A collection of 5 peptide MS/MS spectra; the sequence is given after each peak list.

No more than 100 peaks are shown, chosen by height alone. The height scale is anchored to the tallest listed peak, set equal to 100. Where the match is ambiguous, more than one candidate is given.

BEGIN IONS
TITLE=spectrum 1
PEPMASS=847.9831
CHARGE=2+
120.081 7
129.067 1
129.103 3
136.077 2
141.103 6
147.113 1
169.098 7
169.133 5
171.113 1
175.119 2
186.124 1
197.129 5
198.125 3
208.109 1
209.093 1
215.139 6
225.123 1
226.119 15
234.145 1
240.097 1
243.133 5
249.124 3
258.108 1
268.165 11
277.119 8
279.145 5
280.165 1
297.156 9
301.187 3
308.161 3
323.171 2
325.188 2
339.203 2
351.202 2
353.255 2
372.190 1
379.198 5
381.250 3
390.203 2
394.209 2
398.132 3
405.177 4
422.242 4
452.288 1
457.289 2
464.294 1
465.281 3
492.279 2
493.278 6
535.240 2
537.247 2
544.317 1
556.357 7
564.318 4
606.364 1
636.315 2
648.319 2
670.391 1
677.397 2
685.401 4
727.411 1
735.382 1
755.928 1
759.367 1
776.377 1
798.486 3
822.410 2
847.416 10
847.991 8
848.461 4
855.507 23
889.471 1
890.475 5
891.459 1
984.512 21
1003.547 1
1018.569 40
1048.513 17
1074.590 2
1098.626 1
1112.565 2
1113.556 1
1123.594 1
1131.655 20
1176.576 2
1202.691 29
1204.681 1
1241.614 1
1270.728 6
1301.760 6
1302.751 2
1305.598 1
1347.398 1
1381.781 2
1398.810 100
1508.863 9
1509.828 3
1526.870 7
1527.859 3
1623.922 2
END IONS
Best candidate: APQPVAIYGLEVRPGK
Confidence in the match: 99%
Chemical formula: C78H127N21O21; Observed mass: 1693.952 Da
Peak assignments: 1398.81 = y13 | 1018.57 = y9 | 1202.69 = y11 | 855.51 = y8 | 1131.66 = y10 | 226.12 = int. PQ | 268.17 = int. PVA | 1508.86 = y14-H2O | 297.16 = b3 | 1526.87 = y14 | 556.36 = y5 | 169.10 = b2 | 1301.76 = y12 | 141.10 = a2 | 493.28 = b5 | 215.14 = int. LE-CO | 279.15 = b3-H2O | 197.13 = int. PV | 243.13 = int. LE | 169.13 = int. PV-CO | 564.32 = b6 | 422.24 = int. PQPV | 685.40 = y6 | 798.49 = y7 | 381.25 = int. PVAI | 301.19 = y3 | 129.10 = y1-H2O | 465.28 = a5 | 198.13 = int. PQ-CO | 457.29 = y4 | 677.40 = b7 | 136.08 = Y immonium | 1623.92 = y15 | 394.21 = b4 | 325.19 = int. QPV | 323.17 = int. PQP | 1381.78 = y13-NH3 | 171.11 = int. VA | 147.11 = y1 | 225.12 = int. LE-H2O | 186.12 = y2-H2O | 544.32 = int. PVAIY | 606.36 = int. PQPVAI

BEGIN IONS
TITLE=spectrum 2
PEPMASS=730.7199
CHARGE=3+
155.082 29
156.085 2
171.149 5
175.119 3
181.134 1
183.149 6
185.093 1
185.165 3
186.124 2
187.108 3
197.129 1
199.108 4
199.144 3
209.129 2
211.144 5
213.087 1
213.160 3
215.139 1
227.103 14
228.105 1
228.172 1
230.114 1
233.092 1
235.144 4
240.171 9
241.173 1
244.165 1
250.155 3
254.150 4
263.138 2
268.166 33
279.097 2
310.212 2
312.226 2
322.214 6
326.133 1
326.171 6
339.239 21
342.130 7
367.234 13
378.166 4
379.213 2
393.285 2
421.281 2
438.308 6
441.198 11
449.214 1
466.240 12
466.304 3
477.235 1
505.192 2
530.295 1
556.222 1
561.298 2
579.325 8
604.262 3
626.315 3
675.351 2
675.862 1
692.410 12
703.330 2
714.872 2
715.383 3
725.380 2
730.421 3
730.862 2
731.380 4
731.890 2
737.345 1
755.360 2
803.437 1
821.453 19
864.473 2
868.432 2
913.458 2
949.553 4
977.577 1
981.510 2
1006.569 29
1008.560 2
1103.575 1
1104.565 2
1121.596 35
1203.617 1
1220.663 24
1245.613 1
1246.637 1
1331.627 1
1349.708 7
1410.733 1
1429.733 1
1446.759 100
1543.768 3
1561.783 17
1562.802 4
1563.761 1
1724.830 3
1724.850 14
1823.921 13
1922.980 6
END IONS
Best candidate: GPLVVYDPEVDGKELISGFR
Confidence in the match: 99%
Chemical formula: C100H156N24O31; Observed mass: 2189.138 Da
Peak assignments: 1446.76 = y13 | 1121.60 = y10 | 268.17 = b3 | 1006.57 = y9 | 155.08 = b2 | 1220.66 = y11 | 339.24 = a4 | 821.45 = y7 | 1561.78 = y14 | 1724.85 = y15 | 227.10 = int. PE | 367.23 = b4 | 1823.92 = y16 | 466.24 = y4 | 692.41 = y6 | 441.20 = int. DPEV | 240.17 = a3 | 579.33 = y5 | 1349.71 = y12 | 342.13 = int. DPE | 326.17 = int. PEV | 1922.98 = y17 | 183.15 = int. PL-CO | 438.31 = a5 | 211.14 = int. PL | 171.15 = int. VV-CO | 199.11 = int. PE-CO | 949.55 = y8 | 235.14 = int. VY-CO | 378.17 = int. VYD | 199.14 = int. VV | 213.16 = int. LV | 175.12 = y1 | 185.17 = int. LV-CO | 626.32 = int. PEVDGK | 1543.77 = y14-H2O | 466.30 = b5 | 250.16 = b3-H2O | 279.10 = int. YD | 379.21 = y3 | 263.14 = int. VY | 310.21 = int. PLV | 1104.57 = y10-NH3 | 675.35 = y12++ | 156.09 = b2 isotope | 561.30 = y10++ | 186.12 = int. GK | 505.19 = int. YDPE | 714.87 = y13-H2O++ | 312.23 = int. LVV | 213.09 = int. DP | 1429.73 = y13-NH3 | 241.17 = a3 isotope | 449.21 = y4-NH3 | 477.24 = int. VVYD | 803.44 = y7-H2O | 1103.58 = y10-H2O | 185.09 = int. DP-CO | 228.11 = int. PE isotope

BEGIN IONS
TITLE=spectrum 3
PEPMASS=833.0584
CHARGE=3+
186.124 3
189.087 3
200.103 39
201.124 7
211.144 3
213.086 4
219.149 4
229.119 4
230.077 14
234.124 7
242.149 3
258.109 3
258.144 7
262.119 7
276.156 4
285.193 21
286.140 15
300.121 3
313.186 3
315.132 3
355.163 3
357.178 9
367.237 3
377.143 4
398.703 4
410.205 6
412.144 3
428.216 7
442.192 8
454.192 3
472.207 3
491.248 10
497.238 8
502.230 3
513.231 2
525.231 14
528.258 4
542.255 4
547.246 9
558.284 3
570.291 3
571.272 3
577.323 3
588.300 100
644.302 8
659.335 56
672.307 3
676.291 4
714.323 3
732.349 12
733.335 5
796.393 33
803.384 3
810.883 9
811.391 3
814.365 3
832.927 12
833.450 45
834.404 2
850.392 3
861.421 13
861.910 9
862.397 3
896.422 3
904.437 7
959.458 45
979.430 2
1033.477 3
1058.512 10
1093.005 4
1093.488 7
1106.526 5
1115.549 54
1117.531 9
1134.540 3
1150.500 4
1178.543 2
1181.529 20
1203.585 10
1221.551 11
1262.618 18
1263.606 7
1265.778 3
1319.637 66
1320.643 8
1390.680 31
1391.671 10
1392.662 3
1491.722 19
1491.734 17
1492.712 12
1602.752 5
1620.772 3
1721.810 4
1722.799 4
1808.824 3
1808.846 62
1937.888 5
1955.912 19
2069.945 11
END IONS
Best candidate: AAGLDNFSTETAGFGVYHAPSQEK
Confidence in the match: 99%
Chemical formula: C110H161N29O38; Observed mass: 2496.153 Da
Peak assignments: 588.30 = y5 | 1319.64 = y12 | 1808.85 = y17 | 659.34 = y6 | 1115.55 = y10 | 959.46 = y8 | 200.10 = b3 | 796.39 = y7 | 1390.68 = y13 | 285.19 = a4 | 1491.72 = y14 | 1955.91 = y18 | 1262.62 = y11 | 286.14 = y5-NH3++ | 525.23 = b6-NH3 | 230.08 = int. DN | 861.42 = y16++ | 2069.95 = y19 | 1058.51 = y9 | 491.25 = y4 | 357.18 = int. AGLD | 810.88 = y15++ | 442.19 = int. PSQE | 1320.64 = y12 isotope | 234.12 = int. NF-CO | 428.22 = b5 | 201.12 = int. LD-CO | 258.14 = y2-H2O | 262.12 = int. NF | 410.21 = b5-H2O | 1602.75 = y15-H2O | 1937.89 = y18-H2O | 229.12 = int. LD | 398.70 = y7++ | 276.16 = y2 | 377.14 = int. DNF | 1721.81 = y16 | 1093.01 = y20++ | 542.26 = b6 | 1722.80 = y16 isotope | 811.39 = y15++ isotope | 570.29 = y5-H2O | 258.11 = int. QE | 571.27 = y5-NH3 | 896.42 = y17-NH3++ | 1620.77 = y15 | 672.31 = b7-NH3 | 189.09 = int. ST | 313.19 = b4 | 242.15 = int. AGL | 558.28 = y10++ | 1178.54 = b12

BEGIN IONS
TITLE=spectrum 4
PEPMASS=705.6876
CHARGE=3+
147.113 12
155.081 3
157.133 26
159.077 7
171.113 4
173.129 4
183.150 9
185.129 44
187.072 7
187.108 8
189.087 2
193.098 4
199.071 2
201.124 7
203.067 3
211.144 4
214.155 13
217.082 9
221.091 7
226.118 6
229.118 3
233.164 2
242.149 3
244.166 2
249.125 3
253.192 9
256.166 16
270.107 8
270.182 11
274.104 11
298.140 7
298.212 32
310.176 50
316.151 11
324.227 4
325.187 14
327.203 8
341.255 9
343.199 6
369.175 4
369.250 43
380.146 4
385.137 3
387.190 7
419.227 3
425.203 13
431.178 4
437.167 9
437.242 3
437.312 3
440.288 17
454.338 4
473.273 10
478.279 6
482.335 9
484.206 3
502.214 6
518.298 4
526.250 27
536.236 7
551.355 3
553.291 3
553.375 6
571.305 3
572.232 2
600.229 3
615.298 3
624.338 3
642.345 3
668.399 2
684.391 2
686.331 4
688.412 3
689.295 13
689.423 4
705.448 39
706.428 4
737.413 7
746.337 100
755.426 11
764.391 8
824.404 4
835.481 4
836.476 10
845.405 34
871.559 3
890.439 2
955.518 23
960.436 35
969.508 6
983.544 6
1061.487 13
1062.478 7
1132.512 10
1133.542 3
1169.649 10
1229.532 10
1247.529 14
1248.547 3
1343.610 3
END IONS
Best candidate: LAIALADSLDATDVGYTDYK
Confidence in the match: 99%
Chemical formula: C94H147N21O34; Observed mass: 2114.041 Da
Peak assignments: 746.34 = y6 | 310.18 = y2 | 185.13 = b2 | 369.25 = b4 | 960.44 = y8 | 845.41 = y7 | 298.21 = b3 | 526.25 = y4 | 157.13 = a2 | 256.17 = int. AIA | 1247.53 = y11 | 425.20 = y3 | 1061.49 = y9 | 147.11 = y1 | 316.15 = int. DSL | 274.10 = int. ADS | 755.43 = b8 | 1229.53 = y11-H2O | 1132.51 = y10 | 437.17 = int. GYTD | 482.34 = b5 | 217.08 = int. TD | 341.26 = a4 | 298.14 = int. DSL-H2O | 221.09 = int. GY | 737.41 = b8-H2O | 187.07 = int. AD | 387.19 = int. LADS | 201.12 = int. SL | 159.08 = int. AD-CO | 553.38 = b6 | 983.54 = b10 | 454.34 = a5 | 431.18 = int. DSLD | 173.13 = int. SL-CO | 193.10 = int. GY-CO | 380.15 = int. YTD | 1343.61 = y12-NH3 | 229.12 = int. LD | 203.07 = int. DS | 189.09 = int. TD-CO | 199.07 = int. TD-H2O | 668.40 = b7

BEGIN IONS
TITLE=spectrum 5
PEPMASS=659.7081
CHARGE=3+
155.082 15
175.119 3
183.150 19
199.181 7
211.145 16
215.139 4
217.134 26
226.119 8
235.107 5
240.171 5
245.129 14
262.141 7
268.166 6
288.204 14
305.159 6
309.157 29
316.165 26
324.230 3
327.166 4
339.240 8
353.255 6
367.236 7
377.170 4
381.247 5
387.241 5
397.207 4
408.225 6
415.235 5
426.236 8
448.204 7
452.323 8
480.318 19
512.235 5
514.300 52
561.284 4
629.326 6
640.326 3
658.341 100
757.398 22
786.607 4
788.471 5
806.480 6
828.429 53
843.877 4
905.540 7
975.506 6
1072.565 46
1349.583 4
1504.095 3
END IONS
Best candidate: VGPIIPGATVPFAVPLADDK
Confidence in the match: 99%
Chemical formula: C93H149N21O26; Species: Verticillium dahliae; Observed mass: 1976.102 Da
Peak assignments: 1072.57 = y10 | 316.17 = int. PFA | 757.40 = y7 | 480.32 = b5 | 452.32 = a5 | 226.12 = int. PGA | 339.24 = a4 | 426.24 = int. PGATV | 262.14 = y2 | 905.54 = b10 | 448.20 = y4 | 367.24 = b4 | 806.48 = b9 | 975.51 = y9 | 268.17 = int. GPI | 512.24 = int. PLADD | 381.25 = int. GPII | 415.24 = int. VPFA | 788.47 = b9-H2O | 377.17 = y3 | 397.21 = int. PLAD | 327.17 = int. PGAT | 561.28 = y5 | 640.33 = y6-H2O | 324.23 = int. PII

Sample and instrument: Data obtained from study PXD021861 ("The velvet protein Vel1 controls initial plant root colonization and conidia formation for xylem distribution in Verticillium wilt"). Taxonomy: Verticillium dahliae JR2. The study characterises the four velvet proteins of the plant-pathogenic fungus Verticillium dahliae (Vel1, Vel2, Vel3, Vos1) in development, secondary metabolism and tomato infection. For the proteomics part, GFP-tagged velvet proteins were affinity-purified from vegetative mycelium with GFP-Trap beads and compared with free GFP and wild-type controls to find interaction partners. Mycelium grown 72 h in potato dextrose medium; lysate GFP-Trap pull-down, glycine elution, chloroform-methanol precipitation, RapiGest, trypsin digestion, StageTip cleanup; nanoLC on PepMap C18 50 cm column, Q Exactive HF, HCD, label-free quantification. The peptides result from digestion with trypsin. Measured on Q Exactive HF. Fragment peaks have been charge-reduced to 1+ wherever their charge could be determined.